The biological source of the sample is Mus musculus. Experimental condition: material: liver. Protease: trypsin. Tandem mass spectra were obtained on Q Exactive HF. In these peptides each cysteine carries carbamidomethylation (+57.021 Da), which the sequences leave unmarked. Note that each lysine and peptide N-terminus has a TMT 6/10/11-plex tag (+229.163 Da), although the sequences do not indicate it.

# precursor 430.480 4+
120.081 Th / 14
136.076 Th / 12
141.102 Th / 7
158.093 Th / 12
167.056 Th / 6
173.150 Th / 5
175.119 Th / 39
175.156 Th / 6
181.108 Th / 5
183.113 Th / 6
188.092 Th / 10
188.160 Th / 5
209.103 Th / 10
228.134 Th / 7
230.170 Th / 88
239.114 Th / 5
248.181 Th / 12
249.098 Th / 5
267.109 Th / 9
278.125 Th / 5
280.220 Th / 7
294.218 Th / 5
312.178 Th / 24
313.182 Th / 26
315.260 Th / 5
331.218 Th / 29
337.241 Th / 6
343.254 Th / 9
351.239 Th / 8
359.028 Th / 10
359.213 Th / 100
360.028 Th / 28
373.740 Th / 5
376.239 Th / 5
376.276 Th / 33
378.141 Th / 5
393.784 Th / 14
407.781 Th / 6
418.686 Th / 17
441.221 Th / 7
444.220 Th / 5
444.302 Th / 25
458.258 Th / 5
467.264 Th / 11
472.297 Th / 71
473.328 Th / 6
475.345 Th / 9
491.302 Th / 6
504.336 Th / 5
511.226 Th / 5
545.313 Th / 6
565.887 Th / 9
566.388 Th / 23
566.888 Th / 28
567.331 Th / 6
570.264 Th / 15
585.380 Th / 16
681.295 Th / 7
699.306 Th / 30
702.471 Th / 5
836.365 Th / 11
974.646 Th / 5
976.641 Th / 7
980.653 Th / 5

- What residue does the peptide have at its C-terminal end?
  Arginine, symbol R.

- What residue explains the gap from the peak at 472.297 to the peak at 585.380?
  It works out to 113.083, which fits leucine or isoleucine (L/I) (residue mass 113.084).

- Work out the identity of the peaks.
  {"y1-NH3": 158.093, "y1": 175.119, "int(AH-CO)": 181.108, "int(AH)": 209.103, "int(LN)": 228.134, "intact tag": 230.170, "int(HE-CO)": 239.114, "int(HE-H2O)": 249.098, "int(HE)": 267.109, "y2": 312.178, "a1": 331.218, "b1": 359.213, "y6(2+)": 418.686, "y3": 441.221, "a2": 444.302, "b2": 472.297, "y8(2+)": 511.226, "y4": 570.264, "b3": 585.380, "y5-H2O": 681.295, "y5": 699.306, "y6": 836.365}

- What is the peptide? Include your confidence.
  1) EIILNAHEEEHR	99%